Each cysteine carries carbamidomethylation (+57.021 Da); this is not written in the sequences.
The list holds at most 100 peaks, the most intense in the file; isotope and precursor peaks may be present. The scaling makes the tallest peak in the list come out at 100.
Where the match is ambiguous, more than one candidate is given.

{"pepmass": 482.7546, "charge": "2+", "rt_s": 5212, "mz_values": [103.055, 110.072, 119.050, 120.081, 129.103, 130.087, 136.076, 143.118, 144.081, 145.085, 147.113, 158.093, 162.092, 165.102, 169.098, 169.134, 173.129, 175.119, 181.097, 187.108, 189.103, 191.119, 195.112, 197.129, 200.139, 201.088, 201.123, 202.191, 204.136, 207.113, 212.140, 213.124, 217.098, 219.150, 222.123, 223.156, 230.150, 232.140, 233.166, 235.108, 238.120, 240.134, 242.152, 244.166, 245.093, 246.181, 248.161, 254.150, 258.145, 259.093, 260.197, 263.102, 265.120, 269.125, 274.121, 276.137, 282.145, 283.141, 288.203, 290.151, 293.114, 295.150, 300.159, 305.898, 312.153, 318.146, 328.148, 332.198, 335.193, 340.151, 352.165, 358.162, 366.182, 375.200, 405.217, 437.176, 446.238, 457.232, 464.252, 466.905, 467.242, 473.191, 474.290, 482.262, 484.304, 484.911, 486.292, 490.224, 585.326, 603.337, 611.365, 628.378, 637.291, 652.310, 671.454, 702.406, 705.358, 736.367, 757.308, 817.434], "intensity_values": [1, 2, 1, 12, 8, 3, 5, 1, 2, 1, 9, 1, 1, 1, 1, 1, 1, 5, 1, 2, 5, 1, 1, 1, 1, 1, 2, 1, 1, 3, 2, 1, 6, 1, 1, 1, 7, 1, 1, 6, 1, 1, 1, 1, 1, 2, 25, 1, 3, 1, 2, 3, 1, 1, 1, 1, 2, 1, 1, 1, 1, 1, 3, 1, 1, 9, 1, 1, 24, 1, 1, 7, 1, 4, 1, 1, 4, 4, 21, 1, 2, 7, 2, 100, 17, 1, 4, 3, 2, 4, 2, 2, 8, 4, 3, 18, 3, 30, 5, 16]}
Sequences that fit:
- FDVEEVVK | 99%
Mods: none
Calculated mass: 963.4913 Da
Error: +3.5 ppm
Share of listed intensity explained: 22%
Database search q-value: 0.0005
Observed mass: 963.495 Da
Peaks accounted for: 120.081 is F immonium | 129.103 is y1-H2O | 130.087 is y1-NH3 | 147.113 is y1 | 235.108 is a2 | 245.093 is b2-H2O | 246.181 is y2 | 263.102 is b2 | 340.151 is internal-VEE-H2O | 358.162 is internal-VEE | 457.232 is internal-VEEV | 473.191 is internal-DVEE | 474.290 is y4 | 585.326 is y5-H2O | 603.337 is y5 | 702.406 is y6 | 817.434 is y7
Further peaks fit a co-eluting peptide: LIVFDAER, charge 2, m/z 481.77; its peaks: 175.119 is y1 | 375.200 is y3 | 490.224 is y4 | 637.291 is y5 | 736.367 is y6

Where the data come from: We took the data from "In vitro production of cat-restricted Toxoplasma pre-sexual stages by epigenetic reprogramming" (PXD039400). Species in the dataset: Homo sapiens and Toxoplasma gondii RH. Sample conditions: strain: RH AP2XII-1 mAID / AP2XI-2 mAID; material: infected human foreskin fibroblast cells; genotype: AP2XII-1 and AP2XI-2 conditional double knockdown (auxin-inducible degron); treatment: indole-3-acetic acid (AP2 depletion); time: 48 h; medium: DMEM with 10% fetal bovine serum. Enzymatic digestion was performed using trypsin. Mass spectrometer used: Q Exactive HF.